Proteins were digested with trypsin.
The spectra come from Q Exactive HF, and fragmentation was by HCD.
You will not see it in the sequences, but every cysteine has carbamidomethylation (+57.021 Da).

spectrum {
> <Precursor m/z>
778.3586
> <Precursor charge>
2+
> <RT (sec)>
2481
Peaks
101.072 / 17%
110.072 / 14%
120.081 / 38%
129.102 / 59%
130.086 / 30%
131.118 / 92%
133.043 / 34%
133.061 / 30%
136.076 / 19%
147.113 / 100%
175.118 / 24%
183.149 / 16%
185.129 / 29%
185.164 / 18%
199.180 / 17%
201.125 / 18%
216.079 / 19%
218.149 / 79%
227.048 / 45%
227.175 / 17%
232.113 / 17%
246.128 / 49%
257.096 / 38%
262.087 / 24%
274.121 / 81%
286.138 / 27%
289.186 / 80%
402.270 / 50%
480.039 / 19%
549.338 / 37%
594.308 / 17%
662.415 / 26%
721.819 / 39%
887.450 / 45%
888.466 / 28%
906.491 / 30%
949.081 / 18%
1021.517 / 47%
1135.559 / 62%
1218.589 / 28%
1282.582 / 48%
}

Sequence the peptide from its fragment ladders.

A neutral mass of 1554.703 Da follows from the precursor at m/z 778.3586 with charge 2+.

y series, C-terminal end first, starting from the mass of water plus a proton (19.018):
y1 147.113: +128.095 = K
y2 218.149: +71.036 = A
y3 289.186: +71.037 = A
y4 402.270: +113.084 = L/I
y5 549.338: +147.068 = F
y6 662.415: +113.077 = L/I
y8 906.491: +244.076 = perhaps D + E, or M(+15.99) + P (order unknown)
y9 1021.517: +115.026 = D
y10 1135.559: +114.042 = N
The whole peptide (MH+) lies 420.15 above the last y ion, matching residues not identified by this step

Putting the steps together: [420.15]ND[244.076]LFLAAK. This is not a full sequence. Leu and Ile weigh the same, so both are written L.

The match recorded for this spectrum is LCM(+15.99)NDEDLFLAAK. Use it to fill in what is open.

LC(+57.02)M(+15.99) weighs 420.150, for the gap of 420.15.
ED weighs 244.070, for the gap of 244.076.
Calculated mass 1554.706 Da; observed 1554.703 Da.

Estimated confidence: firm, 99%
Ions assigned: imm F (120.08) | y1-H2O (129.10) | y1-NH3 (130.09) | imm C(cam) (133.04) | y1 (147.11) | int(LA) (185.13) | y2-NH3 (201.13) | y2 (218.15) | a2 (246.13) | int(M(+15.99)N) (262.09) | b2 (274.12) | y3 (289.19) | y4 (402.27) | y5 (549.34) | y6 (662.42) | y12++ (721.82) | y8 (906.49) | y9 (1021.52) | y10 (1135.56) | y11-CH4SO (1218.59)